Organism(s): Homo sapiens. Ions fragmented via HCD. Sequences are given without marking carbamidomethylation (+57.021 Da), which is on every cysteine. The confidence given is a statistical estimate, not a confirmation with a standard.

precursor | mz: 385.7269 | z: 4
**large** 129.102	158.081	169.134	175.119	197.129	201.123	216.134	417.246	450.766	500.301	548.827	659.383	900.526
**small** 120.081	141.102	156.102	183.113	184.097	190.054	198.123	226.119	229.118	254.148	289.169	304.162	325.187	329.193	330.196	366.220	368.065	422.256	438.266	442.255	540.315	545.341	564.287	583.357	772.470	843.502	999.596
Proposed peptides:
  DLSKPVGALNKERL (0.99)
Modified residues: none
Elemental formula: C67H118N20O21
Precursor mass error: +0.3 ppm
Bond coverage: 9 of 13
From protein: Protein FAN (NSMAF, Q92636)
Location: 358-371
Species: Homo sapiens
Stretches of unproven order: D1-L2, S3-K4, E12-L14
What each peak is: a2 = 201.123; y10++ = 548.827; y8 = 900.526; y8++ = 450.766; PV-CO internal = 169.134; y5 = 659.383; SK internal = 216.134; y9++ = 500.301; y3 = 417.246; PV internal = 197.129; y6 = 772.470; y10+++ = 366.220; y4 = 545.341; y9 = 999.596; y5++ = 330.196; b2 = 229.118; SK-H2O internal = 198.123; PVGA internal = 325.187; y10-NH3++ = 540.315; PVG internal = 254.148; y8-NH3++ = 442.255; y7++ = 422.256; y7 = 843.502